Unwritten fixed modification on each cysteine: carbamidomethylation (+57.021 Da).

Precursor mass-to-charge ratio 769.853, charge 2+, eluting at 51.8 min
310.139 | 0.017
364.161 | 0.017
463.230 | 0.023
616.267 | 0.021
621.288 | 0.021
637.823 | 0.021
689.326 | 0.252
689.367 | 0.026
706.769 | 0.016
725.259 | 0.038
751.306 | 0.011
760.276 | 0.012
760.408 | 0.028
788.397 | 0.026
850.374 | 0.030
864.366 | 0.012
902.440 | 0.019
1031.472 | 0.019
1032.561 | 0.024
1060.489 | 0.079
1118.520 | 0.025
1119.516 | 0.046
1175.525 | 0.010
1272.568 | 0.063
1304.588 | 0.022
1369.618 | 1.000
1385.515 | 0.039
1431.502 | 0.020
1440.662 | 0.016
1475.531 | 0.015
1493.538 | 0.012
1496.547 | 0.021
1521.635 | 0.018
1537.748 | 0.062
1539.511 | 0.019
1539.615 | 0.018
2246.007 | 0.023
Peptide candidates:
* AYWSENVPEVCGK (almost certain, 99%)
Mods: only the fixed ones | Monoisotopic mass: 1537.6871 Da | Bond coverage: 8 of 12 | From protein: Endonuclease domain-containing 1 protein (GSONMT00056257001, A0A060YJY4) | Residues: 246-258 | Residues the ladder does not order: A1-Y2, P8-E9, C11-K13
Peak identities:
y3: 364.16
y4: 463.23
y6: 689.33
b6: 751.31
y7: 788.40
b7: 850.37
y8: 902.44
y9: 1031.47
y10: 1118.52
b10: 1175.53
y11: 1304.59

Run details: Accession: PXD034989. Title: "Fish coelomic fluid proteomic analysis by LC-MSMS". The sample was digested using trypsin. Instrument: timsTOF Pro.